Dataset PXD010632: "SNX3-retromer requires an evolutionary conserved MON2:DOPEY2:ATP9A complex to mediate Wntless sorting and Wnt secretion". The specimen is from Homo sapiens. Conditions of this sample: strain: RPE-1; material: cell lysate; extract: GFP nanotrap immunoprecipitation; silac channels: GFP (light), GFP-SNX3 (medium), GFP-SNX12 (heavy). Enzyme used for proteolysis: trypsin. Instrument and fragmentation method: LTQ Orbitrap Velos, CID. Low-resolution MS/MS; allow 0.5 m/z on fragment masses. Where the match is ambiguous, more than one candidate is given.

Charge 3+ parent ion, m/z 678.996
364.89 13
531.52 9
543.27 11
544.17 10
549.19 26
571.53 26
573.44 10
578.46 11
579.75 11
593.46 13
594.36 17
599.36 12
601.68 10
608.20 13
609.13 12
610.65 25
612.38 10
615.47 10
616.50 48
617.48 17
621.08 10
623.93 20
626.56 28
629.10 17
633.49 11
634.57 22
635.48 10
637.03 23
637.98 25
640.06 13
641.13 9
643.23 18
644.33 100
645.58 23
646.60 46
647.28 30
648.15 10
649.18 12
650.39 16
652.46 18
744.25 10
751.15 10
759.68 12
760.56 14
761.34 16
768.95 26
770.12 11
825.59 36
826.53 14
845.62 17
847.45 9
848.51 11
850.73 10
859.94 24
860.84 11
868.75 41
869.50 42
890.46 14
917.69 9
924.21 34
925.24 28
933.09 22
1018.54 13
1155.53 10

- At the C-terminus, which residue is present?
  The residue is arginine (R).

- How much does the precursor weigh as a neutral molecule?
  A neutral mass of 2033.966 Da follows from (m/z − 1.00728) × 3.

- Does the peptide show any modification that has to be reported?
  Yes, specifically carbamidomethylation on C16 and a heavy SILAC label on R17.

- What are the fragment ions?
  y4 (549.19), y6 (761.34), y7 (890.46), y8 (1018.54), y9 (1155.53), y9(2+) (578.46), y12(2+) (768.95), y13(2+) (825.59), y14(2+) (868.75), y15(2+) (933.09), b10(2+) (573.44), y5-H2O (644.33), b11(2+) or y10-H2O(2+) (637.98)

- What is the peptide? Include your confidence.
  VAQSIEDHHQEVIGFC[+57.0215]R[+10.0083], probability 0.99